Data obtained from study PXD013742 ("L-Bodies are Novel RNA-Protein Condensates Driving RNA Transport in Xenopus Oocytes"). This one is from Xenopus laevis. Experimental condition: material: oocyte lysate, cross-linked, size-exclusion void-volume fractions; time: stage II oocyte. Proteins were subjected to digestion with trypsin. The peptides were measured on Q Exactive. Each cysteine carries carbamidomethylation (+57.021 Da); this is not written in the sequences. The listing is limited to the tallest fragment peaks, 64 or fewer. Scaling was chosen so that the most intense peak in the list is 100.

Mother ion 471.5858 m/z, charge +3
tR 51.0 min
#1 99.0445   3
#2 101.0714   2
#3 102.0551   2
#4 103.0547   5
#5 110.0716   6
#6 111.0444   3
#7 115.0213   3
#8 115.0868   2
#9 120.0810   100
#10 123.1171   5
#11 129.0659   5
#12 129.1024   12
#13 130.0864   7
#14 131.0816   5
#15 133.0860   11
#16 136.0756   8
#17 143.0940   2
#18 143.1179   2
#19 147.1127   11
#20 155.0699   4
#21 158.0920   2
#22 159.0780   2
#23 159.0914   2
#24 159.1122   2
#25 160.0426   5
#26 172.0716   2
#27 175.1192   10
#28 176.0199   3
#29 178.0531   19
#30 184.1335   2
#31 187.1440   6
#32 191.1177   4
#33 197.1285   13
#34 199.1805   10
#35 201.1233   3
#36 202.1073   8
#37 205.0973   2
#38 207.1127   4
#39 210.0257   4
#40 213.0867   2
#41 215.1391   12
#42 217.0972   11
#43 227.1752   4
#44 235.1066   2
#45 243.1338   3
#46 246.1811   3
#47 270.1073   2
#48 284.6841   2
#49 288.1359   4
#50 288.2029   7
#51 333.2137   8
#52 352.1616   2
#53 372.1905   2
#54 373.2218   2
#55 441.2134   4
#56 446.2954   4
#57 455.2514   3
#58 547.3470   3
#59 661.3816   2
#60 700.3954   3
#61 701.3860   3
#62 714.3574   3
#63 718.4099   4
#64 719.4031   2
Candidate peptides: {"EIFSAFGNTLSVK": 0.99}
Mods: none | Molecular formula: C65H101N15O20 | Calculated monoisotopic mass: 1411.7347 Da | Precursor mass error: +0.6 ppm | Matched intensity: 53% | Backbone bonds with an ion: 8 of 12 | Observed mass: 1411.736 Da | Order not shown by the fragments: E1-I2, F3-F6
Marked peaks:
- y1, 147.1127
- y2, 246.1811
- y3, 333.2137
- y4, 446.2954
- y5, 547.3470
- y6, 661.3816
- y7, 718.4099
- b2, 243.1338
- y1-H2O, 129.1024
- y1-NH3, 130.0864
- y7-H2O, 700.3954
- y7-NH3, 701.3860
- b3-H2O, 372.1905
- a1, 102.0551
- a2, 215.1391
- int. SA-CO, 131.0816
- int. SA, 159.0780
- int. GN, 172.0716
- int. LS, 201.1233
- int. FG, 205.0973
- int. FS-CO, 207.1127
- int. FS-H2O, 217.0972
- int. FS, 235.1066
- imm F, 120.0810